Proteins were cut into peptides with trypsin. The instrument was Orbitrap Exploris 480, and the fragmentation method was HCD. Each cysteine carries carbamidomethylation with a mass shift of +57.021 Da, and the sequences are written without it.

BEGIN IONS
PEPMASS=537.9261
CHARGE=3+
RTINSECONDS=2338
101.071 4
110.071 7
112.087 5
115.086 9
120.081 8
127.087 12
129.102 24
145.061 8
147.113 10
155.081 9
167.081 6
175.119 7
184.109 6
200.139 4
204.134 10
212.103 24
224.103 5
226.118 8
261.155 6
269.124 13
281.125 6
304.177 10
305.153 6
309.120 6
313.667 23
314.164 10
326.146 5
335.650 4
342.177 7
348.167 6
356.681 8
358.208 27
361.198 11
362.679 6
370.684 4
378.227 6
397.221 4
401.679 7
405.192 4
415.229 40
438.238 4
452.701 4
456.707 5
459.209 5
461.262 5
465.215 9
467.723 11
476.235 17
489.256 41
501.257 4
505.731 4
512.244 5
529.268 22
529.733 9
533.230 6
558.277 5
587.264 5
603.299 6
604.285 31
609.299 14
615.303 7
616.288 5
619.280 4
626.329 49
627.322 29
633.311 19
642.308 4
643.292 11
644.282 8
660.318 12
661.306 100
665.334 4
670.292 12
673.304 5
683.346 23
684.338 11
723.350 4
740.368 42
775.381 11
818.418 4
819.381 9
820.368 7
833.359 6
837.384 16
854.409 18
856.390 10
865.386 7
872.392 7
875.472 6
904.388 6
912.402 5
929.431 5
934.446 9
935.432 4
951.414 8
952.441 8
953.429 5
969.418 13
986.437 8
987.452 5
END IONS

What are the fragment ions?
147.113  y1+
204.134  y2+
261.155  y3+
358.208  y4+
415.229  y5+
529.268  y6+
626.329  y7+
313.667  y7++
683.346  y8+
342.177  y8++
740.368  y9+
370.684  y9++
854.409  y10+
476.235  y11++
304.177  b2+
361.198  b3+
489.256  b4+
604.285  b5+
661.306  b6+
872.392  b8+
465.215  b9++
986.437  b10+
129.102  y1-H2O+
512.244  y6-NH3+
609.299  y7-NH3+
305.153  y7-NH3++
837.384  y10-NH3+
467.723  y11-NH3++
643.292  b6-H2O+
644.282  b6-NH3+
912.402  b9-NH3+
969.418  b10-NH3+
461.262  a4+
633.311  a6+
127.087  GP-CO internal
155.081  GP internal
184.109  PN-CO internal
212.103  PN internal
269.124  GPN internal
326.146  GPNG internal
101.071  imm. Q
112.087  imm. R-NH3
120.081  imm. F

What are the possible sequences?
RFGQN[+0.9840]GPNGGPNGPGGK
Certainty: 98%
Other contenders: none found

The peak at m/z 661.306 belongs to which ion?
The peak at m/z 661.306 is b6+: the first 6 residues (RFGQNG), charge 1+.

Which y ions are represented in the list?
y1, y2, y3, y4, y5, y6, y7, y8, y9, y10 and y11.

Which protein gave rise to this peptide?
Probable periplasmic serine endoprotease DegP-like (degP1, Q1MJC5, Rhizobium johnstonii), residues 123 to 139; the same sequence is also encoded elsewhere (other genes: 7).

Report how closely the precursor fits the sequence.
Theoretical m/z 537.9256; mass error +0.9 ppm.